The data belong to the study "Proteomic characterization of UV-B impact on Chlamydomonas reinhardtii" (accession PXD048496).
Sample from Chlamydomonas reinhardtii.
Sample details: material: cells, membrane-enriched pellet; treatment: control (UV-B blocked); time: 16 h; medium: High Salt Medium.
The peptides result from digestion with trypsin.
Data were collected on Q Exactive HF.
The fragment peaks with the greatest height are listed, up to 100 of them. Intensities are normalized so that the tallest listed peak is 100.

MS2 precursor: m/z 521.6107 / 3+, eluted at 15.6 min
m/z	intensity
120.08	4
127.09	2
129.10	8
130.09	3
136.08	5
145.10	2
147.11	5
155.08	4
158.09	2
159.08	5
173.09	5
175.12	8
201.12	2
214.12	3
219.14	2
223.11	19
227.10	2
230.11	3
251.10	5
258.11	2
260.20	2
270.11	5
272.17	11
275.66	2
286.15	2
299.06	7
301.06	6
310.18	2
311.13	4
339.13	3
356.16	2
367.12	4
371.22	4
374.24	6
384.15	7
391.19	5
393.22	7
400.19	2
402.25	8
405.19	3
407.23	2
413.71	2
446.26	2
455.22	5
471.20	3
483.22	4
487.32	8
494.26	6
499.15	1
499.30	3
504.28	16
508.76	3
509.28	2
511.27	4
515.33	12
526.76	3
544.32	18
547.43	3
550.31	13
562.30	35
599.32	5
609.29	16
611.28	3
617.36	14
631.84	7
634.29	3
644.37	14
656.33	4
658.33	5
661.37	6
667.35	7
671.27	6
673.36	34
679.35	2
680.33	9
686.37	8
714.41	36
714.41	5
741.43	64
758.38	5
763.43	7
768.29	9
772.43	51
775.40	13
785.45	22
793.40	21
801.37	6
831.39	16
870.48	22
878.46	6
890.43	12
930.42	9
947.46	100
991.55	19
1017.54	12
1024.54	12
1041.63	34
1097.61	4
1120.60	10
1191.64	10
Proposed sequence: TGAAAAEIDRPSIYK
Reliability: fairly high
Calculated mass: 1561.8100 Da
Matched intensity: 7%
Cleavages seen: 7 of 14
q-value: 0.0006
Source protein: OST3/OST6 family protein (CHLRE_16g675602v5, A0A2K3CU16)
Location: 172-186
Protein's organism: Chlamydomonas reinhardtii
Stretches of unproven order: T1-G2, E7-I13
Fragment matches: 129.10 y1-H2O | 130.09 y1-NH3 | 136.08 immonium Y | 147.11 y1 | 159.08 b2 | 230.11 b3 | 310.18 y2 | 631.84 y11²⁺ | 667.35 b8-H2O | 1120.60 y9 | 1191.64 y10